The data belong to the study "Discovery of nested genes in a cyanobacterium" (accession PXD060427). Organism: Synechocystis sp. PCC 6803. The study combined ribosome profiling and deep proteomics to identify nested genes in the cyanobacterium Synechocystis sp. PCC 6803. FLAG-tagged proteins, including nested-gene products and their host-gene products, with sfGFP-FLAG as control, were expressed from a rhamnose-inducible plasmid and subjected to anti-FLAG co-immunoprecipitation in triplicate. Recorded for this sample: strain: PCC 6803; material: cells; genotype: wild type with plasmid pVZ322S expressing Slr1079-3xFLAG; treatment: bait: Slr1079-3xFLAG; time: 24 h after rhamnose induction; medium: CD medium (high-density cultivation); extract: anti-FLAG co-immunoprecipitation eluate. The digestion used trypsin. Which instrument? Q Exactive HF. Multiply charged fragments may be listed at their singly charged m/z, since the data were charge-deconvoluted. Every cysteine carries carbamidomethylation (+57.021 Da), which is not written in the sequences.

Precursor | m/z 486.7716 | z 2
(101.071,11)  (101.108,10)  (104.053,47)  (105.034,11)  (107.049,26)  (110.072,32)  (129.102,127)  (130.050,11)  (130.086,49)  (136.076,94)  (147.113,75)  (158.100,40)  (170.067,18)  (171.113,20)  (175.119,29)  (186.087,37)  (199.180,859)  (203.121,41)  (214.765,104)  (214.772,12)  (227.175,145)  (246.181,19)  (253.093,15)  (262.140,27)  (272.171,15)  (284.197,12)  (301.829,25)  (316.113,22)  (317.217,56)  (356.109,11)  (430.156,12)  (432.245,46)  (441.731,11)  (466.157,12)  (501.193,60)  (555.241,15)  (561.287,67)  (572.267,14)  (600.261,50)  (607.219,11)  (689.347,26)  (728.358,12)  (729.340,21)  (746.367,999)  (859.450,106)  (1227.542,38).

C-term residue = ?
It is lysine (K).

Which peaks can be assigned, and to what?
mz,ion
147.113,y1
246.181,y2
317.217,y3
432.245,y4
561.287,y5
689.347,y6
746.367,y7
859.450,y8
227.175,b2
284.197,b3
129.102,y1-18
130.086,y1-17
728.358,y7-18
729.340,y7-17
199.180,a2
171.113,internal-IG
186.087,internal-GQ
316.113,internal-EDA
430.156,internal-GQED
101.071,immonium Q
101.108,immonium K

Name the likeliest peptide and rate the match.
1) LIGQEDAVK, probability 99%